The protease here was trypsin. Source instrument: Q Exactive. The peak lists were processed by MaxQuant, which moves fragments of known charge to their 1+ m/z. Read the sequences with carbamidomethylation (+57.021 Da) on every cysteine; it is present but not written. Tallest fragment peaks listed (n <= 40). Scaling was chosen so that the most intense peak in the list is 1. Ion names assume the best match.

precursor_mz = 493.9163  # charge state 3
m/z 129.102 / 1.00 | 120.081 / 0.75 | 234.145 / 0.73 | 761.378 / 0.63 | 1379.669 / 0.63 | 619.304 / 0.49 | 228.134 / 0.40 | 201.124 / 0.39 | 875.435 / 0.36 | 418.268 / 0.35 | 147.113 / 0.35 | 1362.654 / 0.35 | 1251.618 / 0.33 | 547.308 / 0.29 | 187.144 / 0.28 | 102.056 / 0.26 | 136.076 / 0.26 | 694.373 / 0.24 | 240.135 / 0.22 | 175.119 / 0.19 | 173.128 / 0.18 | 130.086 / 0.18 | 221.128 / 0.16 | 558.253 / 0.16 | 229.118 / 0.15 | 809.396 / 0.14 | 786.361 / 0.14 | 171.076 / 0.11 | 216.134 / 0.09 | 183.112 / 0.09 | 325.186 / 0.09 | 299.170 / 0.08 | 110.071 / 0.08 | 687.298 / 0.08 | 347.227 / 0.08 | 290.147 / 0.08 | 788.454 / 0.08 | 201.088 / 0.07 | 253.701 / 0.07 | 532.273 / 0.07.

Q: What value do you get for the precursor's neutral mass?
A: The m/z less the proton mass (1.00728), all multiplied by 3, is 1478.727 Da.

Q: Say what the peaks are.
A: y1 (147.11), y2 (234.15), y3 (347.23), y4 (418.27), y5 (547.31), y6 (694.37), y7 (809.40), y11 (1251.62), b2 (229.12), b7 (786.36), y1-H2O (129.10), y1-NH3 (130.09), y2-H2O (216.13), y12-H2O (1362.65), b10-H2O^2 (558.25), a2 (201.12), EA internal (201.09), E immonium (102.06), F immonium (120.08)

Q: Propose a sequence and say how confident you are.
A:
1) VEKGQEDFEAISK, 0.99

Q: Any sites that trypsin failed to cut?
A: The chain stayed uncut after K3, which makes 1.